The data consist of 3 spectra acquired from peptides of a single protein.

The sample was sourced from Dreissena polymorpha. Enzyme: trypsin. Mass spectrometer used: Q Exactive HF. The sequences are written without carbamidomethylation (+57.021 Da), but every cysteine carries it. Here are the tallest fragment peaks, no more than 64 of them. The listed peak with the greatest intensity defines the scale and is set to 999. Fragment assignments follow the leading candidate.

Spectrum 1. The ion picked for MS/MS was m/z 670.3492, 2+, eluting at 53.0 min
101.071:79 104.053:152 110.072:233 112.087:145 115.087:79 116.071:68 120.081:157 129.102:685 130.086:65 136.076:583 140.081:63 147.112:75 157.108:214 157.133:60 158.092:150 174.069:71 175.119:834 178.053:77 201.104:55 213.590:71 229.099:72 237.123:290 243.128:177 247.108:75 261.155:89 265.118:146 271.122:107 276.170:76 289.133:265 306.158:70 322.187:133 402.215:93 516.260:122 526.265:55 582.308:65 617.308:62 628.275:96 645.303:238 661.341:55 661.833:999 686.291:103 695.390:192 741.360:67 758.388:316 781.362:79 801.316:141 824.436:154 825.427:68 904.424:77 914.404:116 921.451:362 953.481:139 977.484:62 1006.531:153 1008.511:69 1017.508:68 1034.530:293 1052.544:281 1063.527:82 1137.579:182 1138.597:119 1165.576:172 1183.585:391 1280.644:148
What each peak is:
precursor-NH3++: 661.833
y1+: 175.119
Imm-Y: 136.076
y9+: 1183.585
b7+: 921.451
b6+: 758.388
b8+: 1034.530
y8+: 1052.544
y2-NH3+: 289.133
b5+: 645.303
y1-H2O+: 157.108
y5+: 695.390
a9+: 1137.579
b9+: 1165.576
y6+: 824.436
Imm-M: 104.053
y1-NH3+: 158.092
Imm-R-NH3: 112.087
y7+: 953.481
b4+: 516.260
b2-NH3+: 271.122
b5-NH3+: 628.275
y3-NH3+: 402.215
b7-NH3+: 904.424
y2+: 306.158
b8-NH3+: 1017.508
b6-NH3+: 741.360
y4+: 582.308
a5+: 617.308
precursor-H2O++: 661.341
Call: RMVEEIYLMR
Confidence: 99%

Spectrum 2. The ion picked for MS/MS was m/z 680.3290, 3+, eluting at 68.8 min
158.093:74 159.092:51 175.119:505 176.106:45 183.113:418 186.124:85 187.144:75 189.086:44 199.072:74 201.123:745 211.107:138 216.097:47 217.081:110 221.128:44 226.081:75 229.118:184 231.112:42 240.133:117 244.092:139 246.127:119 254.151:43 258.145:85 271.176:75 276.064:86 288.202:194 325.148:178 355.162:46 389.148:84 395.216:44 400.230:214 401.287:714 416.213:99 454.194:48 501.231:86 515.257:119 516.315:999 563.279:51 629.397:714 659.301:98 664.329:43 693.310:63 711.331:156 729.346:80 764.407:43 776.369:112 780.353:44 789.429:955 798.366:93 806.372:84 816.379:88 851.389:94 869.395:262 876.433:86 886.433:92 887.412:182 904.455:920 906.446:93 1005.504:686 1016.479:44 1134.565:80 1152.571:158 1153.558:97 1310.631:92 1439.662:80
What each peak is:
y4+: 516.315
y6+: 789.429
y7+: 904.455
a2+: 201.123
y3+: 401.287
y5+: 629.397
y8+: 1005.504
y1+: 175.119
b8-H2O+: 869.395
y2+: 288.202
b2+: 229.118
b8+: 887.412
b3-H2O+: 325.148
y9+: 1152.571
b6-H2O+: 711.331
internal NE: 244.092
b2-H2O+: 211.107
internal EK-H2O: 240.133
internal ES: 217.081
internal KESA: 416.213
b7-H2O+: 798.366
y11+: 1310.631
y7-H2O+: 886.433
b7+: 816.379
internal NEKE: 501.231
internal DC: 276.064
internal EK: 258.145
internal DCL: 389.148
y12+: 1439.662
b6+: 729.346
y9-H2O+: 1134.565
internal NE-H2O: 226.081
y2-NH3+: 271.176
y1-NH3+: 158.093
internal ES-H2O: 199.072
b4-H2O+: 454.194
internal NE-CO: 216.097
b9-H2O+: 1016.479
internal ES-CO: 189.086
y6++: 395.216
Call: EVNEKESAFTDCLDLLR
Confidence: 99%

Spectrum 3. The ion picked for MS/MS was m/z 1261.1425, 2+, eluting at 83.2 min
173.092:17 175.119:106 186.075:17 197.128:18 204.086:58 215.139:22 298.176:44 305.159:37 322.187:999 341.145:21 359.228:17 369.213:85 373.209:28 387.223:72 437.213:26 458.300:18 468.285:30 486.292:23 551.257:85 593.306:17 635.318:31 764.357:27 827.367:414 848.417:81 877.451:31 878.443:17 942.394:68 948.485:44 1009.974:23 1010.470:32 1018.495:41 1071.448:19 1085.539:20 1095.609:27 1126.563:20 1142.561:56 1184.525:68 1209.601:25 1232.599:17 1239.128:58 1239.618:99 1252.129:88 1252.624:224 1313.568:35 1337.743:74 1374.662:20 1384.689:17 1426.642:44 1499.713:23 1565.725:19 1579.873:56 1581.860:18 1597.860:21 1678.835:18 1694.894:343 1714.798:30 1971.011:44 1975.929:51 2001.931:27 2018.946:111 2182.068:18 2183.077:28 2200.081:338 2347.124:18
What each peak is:
y2+: 322.187
y6+: 827.367
b15+: 1694.894
b19+: 2200.081
precursor-NH3++: 1252.624
y16-NH3+: 2018.946
y1+: 175.119
precursor-H2O++: 1252.129
y4+: 551.257
b4-H2O+: 369.213
y13++: 848.417
b12+: 1337.743
b4+: 387.223
y7+: 942.394
y9+: 1184.525
b14+: 1579.873
y11+: 1426.642
b17+: 1971.011
b3-H2O+: 298.176
y16++: 1018.495
y2-NH3+: 305.159
y10+: 1313.568
y16-NH3++ 13C: 1010.470
b5-H2O+: 468.285
b19-NH3+: 2183.077
internal TTAV: 373.209
b10+: 1095.609
y3+: 437.213
b5+: 486.292
y16-NH3++: 1009.974
b2+: 215.139
internal PNE: 341.145
y8+: 1071.448
y12-NH3+: 1565.725
a5+: 458.300
b19-H2O+: 2182.068
b20+: 2347.124
b2-H2O+: 197.128
a4+: 359.228
internal TA: 173.092
Call: LTTAVPNELRIELEDFENDFR
Confidence: 90%

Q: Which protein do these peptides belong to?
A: Fibrinogen C-terminal domain-containing protein (DPMN_008971, A0A9D4RXT6).

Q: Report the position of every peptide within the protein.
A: RMVEEIYLMR (4-13), EVNEKESAFTDCLDLLR (138-154), LTTAVPNELRIELEDFENDFR (228-248).

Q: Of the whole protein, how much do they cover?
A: Out of 354 residues, 48; that is 14%.